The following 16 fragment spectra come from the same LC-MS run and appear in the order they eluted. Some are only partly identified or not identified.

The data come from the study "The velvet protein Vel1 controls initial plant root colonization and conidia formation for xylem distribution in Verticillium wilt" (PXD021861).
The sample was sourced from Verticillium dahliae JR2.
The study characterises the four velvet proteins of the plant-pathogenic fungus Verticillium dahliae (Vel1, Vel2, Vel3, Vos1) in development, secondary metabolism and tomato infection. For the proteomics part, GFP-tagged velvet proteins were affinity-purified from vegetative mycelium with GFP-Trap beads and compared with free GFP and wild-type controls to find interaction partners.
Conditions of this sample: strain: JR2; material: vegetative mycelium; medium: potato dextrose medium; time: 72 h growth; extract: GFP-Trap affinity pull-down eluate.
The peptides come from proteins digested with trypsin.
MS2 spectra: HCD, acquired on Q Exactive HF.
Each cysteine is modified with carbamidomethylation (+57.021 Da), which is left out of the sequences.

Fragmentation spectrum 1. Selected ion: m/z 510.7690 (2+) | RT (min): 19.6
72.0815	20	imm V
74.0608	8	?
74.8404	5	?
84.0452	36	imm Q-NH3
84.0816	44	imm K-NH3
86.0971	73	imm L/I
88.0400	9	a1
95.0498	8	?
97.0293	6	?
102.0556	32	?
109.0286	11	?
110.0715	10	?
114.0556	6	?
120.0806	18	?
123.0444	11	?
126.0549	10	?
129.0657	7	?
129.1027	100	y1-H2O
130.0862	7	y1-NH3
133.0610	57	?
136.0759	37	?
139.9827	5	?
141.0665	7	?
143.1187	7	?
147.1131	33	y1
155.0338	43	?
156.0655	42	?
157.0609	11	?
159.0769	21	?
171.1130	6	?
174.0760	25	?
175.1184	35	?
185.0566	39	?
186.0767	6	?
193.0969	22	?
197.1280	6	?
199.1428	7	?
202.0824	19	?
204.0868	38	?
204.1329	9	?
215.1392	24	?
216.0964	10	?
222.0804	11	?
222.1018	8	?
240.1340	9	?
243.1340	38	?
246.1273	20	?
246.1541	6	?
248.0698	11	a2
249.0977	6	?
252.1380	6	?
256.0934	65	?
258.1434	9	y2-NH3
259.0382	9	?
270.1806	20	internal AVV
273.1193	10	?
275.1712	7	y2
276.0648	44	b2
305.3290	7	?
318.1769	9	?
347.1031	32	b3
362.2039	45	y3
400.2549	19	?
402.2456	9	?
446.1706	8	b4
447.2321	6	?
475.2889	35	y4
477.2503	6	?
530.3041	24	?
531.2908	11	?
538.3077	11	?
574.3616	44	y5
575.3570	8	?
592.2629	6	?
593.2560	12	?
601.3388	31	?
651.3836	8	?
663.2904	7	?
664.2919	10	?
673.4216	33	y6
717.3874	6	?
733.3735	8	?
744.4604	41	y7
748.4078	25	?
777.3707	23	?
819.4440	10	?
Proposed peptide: DCAVVLSQK as its M+1 isotope
Confidence: 0.99
Mods: only the fixed ones | Backbone bonds with an ion: 7 of 8

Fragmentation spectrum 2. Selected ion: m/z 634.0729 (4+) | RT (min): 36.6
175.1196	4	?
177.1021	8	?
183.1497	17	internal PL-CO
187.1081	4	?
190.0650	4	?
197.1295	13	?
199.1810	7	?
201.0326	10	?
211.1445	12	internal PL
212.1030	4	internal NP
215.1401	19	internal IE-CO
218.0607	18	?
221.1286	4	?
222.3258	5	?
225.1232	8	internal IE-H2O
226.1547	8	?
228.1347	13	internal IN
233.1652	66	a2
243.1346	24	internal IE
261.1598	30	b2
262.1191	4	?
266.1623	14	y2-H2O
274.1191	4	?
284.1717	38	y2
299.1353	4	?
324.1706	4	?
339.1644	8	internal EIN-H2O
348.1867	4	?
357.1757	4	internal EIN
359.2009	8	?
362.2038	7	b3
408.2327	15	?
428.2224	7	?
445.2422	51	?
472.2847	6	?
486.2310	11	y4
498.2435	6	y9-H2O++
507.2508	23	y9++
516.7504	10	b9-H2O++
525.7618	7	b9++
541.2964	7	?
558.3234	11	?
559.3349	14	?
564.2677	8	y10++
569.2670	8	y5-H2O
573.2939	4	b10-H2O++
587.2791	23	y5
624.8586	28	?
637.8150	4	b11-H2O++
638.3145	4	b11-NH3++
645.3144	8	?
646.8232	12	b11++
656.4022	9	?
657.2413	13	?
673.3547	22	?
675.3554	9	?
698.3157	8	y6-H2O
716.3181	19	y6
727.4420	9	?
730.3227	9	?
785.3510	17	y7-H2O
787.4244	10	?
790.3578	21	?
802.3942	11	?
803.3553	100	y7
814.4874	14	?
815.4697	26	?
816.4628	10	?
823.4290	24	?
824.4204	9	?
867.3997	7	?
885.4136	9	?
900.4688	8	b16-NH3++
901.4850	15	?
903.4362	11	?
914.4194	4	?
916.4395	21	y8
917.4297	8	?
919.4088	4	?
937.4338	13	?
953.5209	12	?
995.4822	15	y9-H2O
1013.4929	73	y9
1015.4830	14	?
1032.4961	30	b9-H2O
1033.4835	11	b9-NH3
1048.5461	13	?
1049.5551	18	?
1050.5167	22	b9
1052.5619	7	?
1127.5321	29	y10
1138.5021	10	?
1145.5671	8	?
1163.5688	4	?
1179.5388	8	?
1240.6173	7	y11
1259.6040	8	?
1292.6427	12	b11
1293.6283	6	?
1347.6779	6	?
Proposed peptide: IFTEKDSTQIEINPLSETSDHK as its M+1 isotope
Confidence: 0.99
Mods: none | Backbone bonds with an ion: 12 of 21

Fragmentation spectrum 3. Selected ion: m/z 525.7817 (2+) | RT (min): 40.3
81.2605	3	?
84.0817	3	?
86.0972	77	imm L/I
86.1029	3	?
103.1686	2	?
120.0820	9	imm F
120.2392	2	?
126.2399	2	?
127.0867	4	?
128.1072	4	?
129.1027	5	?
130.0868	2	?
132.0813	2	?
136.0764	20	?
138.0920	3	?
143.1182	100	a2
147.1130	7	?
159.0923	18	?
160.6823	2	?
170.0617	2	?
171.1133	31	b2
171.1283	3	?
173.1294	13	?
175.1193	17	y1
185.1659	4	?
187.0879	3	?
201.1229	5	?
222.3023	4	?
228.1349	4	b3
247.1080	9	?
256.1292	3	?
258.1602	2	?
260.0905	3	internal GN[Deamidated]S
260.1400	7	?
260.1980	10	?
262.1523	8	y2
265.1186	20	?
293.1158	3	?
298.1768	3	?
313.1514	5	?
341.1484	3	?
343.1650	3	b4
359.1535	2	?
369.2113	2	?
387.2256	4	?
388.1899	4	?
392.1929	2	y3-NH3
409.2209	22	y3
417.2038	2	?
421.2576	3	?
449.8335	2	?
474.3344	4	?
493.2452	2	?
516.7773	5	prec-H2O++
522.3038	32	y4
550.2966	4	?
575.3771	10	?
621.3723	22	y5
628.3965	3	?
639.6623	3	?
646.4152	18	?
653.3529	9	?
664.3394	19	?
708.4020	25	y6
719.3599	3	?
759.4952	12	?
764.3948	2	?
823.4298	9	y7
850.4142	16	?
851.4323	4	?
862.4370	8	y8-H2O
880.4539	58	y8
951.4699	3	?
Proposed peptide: GLGN[Deamidated]SVIFSR
Confidence: 0.99
Mods: deamidation on N4 | Backbone bonds with an ion: 8 of 9

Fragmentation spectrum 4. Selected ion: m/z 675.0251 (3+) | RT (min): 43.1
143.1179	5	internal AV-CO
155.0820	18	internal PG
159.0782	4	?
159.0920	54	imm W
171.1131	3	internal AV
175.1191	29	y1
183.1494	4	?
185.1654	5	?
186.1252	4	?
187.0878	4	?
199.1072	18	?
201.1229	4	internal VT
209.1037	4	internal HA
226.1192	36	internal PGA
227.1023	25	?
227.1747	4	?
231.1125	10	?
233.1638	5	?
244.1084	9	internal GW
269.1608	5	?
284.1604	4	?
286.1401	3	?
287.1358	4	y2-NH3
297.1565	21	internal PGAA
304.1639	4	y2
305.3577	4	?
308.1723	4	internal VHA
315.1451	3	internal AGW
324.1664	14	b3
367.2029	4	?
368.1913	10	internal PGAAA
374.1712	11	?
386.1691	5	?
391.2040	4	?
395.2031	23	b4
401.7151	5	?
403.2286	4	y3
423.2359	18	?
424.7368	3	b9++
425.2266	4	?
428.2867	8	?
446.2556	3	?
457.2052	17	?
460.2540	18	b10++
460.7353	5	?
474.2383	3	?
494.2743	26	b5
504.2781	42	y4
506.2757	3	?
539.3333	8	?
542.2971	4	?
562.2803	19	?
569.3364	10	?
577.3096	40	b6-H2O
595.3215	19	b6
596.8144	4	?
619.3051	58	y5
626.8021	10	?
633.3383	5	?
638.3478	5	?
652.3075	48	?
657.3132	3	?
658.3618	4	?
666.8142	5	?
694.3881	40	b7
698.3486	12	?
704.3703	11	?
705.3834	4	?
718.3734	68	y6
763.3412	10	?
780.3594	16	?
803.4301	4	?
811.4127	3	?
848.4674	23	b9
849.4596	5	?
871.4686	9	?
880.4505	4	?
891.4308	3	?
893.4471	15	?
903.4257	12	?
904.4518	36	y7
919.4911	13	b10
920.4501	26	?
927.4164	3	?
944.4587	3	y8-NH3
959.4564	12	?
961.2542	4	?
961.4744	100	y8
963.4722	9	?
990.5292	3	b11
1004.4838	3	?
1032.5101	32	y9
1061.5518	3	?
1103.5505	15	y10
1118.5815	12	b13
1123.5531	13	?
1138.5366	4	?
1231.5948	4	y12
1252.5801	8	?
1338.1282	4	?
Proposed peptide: SVHAVTVPGAAAGWVDTVER as its M+1 isotope
Confidence: 0.99
Mods: none | Backbone bonds with an ion: 17 of 19

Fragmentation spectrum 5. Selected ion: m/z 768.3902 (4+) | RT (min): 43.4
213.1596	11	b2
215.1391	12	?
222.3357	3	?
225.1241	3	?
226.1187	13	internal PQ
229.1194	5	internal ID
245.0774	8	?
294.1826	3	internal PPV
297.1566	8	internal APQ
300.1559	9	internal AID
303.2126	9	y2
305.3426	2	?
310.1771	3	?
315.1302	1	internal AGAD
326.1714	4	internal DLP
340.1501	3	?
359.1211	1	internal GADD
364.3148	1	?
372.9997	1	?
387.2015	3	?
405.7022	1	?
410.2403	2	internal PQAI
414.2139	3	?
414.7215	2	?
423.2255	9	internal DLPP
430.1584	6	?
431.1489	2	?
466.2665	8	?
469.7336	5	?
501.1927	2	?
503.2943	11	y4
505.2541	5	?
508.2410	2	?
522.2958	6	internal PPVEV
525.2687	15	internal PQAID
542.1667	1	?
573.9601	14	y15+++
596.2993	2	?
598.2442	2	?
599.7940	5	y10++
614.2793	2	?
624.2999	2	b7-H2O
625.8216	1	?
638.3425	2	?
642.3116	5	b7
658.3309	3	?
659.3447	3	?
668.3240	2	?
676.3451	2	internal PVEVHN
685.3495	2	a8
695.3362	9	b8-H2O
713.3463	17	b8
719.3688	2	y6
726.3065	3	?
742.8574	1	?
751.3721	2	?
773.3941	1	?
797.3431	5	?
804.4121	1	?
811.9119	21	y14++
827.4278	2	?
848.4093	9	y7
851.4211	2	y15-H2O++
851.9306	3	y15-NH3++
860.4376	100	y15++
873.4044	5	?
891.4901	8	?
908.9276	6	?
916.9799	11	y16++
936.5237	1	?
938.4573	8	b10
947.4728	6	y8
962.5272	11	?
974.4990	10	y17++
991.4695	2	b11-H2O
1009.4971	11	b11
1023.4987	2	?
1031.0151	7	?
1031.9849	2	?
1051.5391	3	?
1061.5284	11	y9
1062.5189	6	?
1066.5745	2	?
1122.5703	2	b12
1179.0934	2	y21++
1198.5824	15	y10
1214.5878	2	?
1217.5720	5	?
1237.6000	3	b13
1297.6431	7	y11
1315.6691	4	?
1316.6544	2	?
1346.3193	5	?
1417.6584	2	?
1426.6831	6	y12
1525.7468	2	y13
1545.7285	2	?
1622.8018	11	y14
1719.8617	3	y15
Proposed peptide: LVAGADDAPQAIDLPPVEVHNVETDAEKR as its M+1 isotope
Confidence: 0.99
Mods: none | Backbone bonds with an ion: 19 of 28

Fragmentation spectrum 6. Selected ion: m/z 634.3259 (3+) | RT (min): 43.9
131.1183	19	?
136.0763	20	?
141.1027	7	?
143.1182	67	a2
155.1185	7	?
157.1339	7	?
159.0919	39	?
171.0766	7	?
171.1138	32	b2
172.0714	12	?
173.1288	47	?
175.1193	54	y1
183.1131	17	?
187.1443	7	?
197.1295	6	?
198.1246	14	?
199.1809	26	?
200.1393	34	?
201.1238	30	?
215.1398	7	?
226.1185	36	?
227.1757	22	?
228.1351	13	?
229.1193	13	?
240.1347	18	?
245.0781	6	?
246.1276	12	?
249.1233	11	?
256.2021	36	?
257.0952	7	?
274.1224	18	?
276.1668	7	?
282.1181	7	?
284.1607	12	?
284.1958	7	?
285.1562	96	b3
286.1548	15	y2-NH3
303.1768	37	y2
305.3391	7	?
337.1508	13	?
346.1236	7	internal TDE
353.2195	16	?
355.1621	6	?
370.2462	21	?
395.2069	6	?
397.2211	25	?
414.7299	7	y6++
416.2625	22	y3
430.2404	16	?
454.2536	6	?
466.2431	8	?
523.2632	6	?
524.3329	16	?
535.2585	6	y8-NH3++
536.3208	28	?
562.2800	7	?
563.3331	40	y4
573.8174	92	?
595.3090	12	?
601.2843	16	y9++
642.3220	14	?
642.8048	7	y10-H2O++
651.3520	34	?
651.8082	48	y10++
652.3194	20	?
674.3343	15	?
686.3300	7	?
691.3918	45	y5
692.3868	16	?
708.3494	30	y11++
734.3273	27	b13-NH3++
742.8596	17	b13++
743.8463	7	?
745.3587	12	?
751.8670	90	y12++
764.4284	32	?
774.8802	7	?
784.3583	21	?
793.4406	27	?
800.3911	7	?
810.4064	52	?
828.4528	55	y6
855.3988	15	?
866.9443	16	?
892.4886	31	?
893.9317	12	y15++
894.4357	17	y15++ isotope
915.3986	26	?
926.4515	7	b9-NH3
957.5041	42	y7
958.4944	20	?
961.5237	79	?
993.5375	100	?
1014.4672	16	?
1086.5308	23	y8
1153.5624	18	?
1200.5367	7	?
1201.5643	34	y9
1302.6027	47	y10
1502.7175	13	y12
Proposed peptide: LGNISLTDEEHQFLQR as its M+1 isotope
Confidence: 0.99
Mods: none | Backbone bonds with an ion: 15 of 15

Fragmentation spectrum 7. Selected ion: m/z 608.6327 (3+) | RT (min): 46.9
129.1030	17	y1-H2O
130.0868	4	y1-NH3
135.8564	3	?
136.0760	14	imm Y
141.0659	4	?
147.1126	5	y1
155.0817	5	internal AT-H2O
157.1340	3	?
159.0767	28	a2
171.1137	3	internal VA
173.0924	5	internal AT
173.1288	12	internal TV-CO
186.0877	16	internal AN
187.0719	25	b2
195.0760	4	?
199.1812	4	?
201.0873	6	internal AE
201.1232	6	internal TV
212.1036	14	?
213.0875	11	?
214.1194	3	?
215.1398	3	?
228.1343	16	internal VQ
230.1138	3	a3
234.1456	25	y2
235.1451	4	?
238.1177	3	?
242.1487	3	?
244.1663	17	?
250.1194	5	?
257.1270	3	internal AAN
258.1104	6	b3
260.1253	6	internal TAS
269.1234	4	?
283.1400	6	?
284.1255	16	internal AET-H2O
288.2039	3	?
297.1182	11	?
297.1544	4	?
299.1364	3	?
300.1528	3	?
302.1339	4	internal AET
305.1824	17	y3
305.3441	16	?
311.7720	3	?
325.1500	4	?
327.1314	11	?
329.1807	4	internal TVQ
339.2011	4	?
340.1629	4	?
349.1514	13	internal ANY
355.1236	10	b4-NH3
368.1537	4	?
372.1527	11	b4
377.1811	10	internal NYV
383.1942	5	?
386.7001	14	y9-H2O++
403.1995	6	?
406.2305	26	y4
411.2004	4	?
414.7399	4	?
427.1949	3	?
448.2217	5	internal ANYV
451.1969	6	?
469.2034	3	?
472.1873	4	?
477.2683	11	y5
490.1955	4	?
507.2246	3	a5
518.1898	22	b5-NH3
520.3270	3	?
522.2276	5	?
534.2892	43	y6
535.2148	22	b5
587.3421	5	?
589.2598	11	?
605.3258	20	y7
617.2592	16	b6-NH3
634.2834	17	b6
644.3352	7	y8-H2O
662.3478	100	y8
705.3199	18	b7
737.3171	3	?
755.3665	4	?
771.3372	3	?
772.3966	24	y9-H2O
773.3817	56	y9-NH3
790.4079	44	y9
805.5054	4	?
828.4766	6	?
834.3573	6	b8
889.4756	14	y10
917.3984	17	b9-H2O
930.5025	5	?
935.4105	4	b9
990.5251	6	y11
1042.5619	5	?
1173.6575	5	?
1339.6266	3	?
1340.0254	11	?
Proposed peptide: N[Deamidated]AANYVAETVQGAGATASK
Confidence: 0.70
Lower-ranked matches: NAAN[Deamidated]YVAETVQGAGATASK (0.25)
The peaks do not settle the modification site.

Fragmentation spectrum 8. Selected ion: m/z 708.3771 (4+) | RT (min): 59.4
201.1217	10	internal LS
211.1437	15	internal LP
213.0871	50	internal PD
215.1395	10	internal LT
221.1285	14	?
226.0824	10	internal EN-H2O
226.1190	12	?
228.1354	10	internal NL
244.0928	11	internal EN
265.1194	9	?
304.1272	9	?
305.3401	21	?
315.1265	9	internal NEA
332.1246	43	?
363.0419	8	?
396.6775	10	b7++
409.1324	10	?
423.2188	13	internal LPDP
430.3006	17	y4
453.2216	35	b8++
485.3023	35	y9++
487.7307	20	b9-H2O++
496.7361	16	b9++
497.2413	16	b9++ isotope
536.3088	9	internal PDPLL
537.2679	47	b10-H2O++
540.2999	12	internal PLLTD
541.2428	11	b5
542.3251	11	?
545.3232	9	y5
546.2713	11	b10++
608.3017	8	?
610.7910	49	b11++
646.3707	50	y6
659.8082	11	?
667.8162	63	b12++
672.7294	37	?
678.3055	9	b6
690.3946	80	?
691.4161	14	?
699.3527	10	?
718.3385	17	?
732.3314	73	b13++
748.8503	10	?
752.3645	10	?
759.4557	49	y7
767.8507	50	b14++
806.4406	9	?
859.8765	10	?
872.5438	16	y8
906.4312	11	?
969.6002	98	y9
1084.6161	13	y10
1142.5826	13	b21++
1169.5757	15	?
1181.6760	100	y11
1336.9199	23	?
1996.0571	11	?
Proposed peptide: HAQGFHNLSVENEALPDPLLTDLGLK as its M+2 isotope
Confidence: 0.99
Mods: none | Backbone bonds with an ion: 18 of 25

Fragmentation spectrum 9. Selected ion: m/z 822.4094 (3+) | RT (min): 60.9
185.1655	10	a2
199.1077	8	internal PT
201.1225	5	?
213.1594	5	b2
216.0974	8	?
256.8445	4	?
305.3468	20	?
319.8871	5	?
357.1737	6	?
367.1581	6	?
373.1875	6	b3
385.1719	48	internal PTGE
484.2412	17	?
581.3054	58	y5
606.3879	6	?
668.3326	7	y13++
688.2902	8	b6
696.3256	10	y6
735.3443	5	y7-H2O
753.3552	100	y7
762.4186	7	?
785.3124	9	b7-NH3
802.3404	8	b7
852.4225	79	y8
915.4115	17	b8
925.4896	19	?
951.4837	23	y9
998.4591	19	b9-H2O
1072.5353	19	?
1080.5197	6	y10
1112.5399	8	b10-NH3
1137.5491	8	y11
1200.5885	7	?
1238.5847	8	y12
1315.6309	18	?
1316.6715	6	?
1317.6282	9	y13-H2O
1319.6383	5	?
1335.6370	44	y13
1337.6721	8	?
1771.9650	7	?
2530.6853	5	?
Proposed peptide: VLCEDANITLPTGEVVGN[Deamidated]GTTFR as its M+1 isotope
Confidence: 0.90
Mods: deamidation on N18 | Backbone bonds with an ion: 14 of 22

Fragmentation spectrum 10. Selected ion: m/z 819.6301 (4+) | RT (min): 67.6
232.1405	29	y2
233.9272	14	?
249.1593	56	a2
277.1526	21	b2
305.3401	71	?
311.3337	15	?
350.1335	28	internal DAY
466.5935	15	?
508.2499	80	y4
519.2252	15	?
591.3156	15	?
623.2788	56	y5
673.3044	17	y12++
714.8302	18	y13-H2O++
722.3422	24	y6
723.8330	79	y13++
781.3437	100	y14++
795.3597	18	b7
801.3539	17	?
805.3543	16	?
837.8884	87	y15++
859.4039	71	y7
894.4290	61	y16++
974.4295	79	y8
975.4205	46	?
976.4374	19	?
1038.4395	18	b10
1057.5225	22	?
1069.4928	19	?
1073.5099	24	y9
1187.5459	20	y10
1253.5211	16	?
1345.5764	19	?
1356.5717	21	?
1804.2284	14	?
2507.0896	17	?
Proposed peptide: YLFADNAGEGVDAYIIDTGTNVDHVDFEGR as its M+2 isotope
Confidence: 0.85
Lower-ranked matches: YLFADN[Deamidated]AGEGVDAYIIDTGTNVDHVDFEGR as its M+1 isotope (0.10)
Deamidation and a 13C precursor both add about 1 Da.
Mods: none | Backbone bonds with an ion: 16 of 29

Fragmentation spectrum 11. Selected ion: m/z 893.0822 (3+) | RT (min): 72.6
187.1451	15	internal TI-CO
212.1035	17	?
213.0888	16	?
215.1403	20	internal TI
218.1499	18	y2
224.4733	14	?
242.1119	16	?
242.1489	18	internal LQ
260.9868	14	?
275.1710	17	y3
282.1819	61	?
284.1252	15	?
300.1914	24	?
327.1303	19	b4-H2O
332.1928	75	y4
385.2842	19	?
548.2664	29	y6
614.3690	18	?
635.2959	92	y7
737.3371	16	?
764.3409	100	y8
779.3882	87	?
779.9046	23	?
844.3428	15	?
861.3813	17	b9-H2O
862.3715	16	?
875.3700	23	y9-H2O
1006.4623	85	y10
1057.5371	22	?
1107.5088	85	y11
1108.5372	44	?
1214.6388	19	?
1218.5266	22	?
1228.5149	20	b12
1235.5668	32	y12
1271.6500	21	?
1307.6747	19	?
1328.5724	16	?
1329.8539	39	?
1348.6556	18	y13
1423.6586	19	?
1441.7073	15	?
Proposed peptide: EASGFANTTYADVLQTIEESSEGGAK as its M+2 isotope
Confidence: 0.75
Lower-ranked matches: EASGFAN[Deamidated]TTYADVLQTIEESSEGGAK as its M+1 isotope (0.15)
Deamidation and a 13C precursor both add about 1 Da.

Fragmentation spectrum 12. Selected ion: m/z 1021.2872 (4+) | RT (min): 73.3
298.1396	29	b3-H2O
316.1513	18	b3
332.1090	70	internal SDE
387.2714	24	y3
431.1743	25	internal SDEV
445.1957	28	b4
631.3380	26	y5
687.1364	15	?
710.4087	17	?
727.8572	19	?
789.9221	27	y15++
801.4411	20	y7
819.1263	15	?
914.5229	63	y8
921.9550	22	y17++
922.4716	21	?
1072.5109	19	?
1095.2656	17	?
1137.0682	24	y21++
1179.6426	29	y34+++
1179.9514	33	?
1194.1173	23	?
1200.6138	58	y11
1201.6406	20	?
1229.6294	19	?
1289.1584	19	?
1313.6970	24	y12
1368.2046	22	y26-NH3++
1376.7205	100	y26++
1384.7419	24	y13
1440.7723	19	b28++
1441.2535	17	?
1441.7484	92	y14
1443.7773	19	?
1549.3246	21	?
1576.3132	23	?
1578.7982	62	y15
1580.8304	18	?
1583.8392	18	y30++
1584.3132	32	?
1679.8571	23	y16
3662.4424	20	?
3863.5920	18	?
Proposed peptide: ISDEVADAIATNKPVVALESTIYTHGALGNDLGLEDIVR as its M+2 isotope
Confidence: 0.80
Lower-ranked matches: ISDEVADAIATN[Deamidated]KPVVALESTIYTHGALGNDLGLEDIVR as its M+1 isotope (0.10)
Deamidation and a 13C precursor both add about 1 Da.

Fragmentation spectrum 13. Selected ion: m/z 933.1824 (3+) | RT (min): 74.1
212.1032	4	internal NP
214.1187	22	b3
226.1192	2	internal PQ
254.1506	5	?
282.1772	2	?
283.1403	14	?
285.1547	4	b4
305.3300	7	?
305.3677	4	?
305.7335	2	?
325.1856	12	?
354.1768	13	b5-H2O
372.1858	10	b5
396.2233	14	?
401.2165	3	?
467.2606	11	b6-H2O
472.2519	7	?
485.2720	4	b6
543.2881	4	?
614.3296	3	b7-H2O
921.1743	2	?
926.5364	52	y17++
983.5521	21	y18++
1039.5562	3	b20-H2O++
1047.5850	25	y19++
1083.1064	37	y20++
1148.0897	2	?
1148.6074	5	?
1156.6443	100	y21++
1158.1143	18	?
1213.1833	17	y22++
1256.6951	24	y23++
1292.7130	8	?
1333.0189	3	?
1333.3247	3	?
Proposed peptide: AAAASIFAQNPQLVQMIQGRLGSLVGR as its M+1 isotope
Confidence: 0.90
Mods: none | Backbone bonds with an ion: 8 of 26

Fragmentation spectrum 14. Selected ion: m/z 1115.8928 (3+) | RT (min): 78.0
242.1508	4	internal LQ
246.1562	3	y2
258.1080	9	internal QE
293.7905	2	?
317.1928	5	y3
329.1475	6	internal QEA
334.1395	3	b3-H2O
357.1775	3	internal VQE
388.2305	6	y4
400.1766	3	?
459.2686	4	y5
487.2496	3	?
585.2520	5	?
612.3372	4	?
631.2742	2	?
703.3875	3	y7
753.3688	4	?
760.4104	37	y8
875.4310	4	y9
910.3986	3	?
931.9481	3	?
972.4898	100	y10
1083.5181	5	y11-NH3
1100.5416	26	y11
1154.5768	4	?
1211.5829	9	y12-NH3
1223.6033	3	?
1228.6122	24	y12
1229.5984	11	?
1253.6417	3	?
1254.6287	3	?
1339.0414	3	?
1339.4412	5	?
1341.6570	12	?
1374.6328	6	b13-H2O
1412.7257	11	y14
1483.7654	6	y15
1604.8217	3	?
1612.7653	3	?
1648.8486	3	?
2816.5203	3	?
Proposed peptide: TSYPAACNALETLLVQEAALQQPDGPFAAAAR as its M+1 isotope
Confidence: 0.80
Lower-ranked matches: TSYPAACNALETLLVQ[Deamidated]EAALQQPDGPFAAAAR (0.10)
Deamidation and a 13C precursor both add about 1 Da.

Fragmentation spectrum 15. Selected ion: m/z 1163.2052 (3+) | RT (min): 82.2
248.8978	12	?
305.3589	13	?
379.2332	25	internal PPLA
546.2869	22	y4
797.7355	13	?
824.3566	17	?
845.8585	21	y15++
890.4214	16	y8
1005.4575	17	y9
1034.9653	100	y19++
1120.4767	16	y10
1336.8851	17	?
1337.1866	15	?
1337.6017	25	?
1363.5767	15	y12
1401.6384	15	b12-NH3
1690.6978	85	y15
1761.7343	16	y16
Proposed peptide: TVPTESFFNFFTPPLAPTEDQDDAASDIEER as its M+1 isotope
Confidence: 0.75
Lower-ranked matches: TVPTESFFN[Deamidated]FFTPPLAPTEDQDDAASDIEER (0.10)
Deamidation and a 13C precursor both add about 1 Da.

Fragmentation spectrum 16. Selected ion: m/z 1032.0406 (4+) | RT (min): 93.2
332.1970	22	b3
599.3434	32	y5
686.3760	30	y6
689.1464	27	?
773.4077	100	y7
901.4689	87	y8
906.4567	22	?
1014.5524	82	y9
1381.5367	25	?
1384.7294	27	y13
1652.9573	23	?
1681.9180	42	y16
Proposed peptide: FLAPEIFFNPEIYSSDFLTPLPTVVDGVIQSSPIDVR as its M+2 isotope
Confidence: 0.50
Lower-ranked matches: FLAPEIFFN[Deamidated]PEIYSSDFLTPLPTVVDGVIQSSPIDVR as its M+1 isotope (0.10); something unlisted (0.40)
Deamidation and a 13C precursor both add about 1 Da.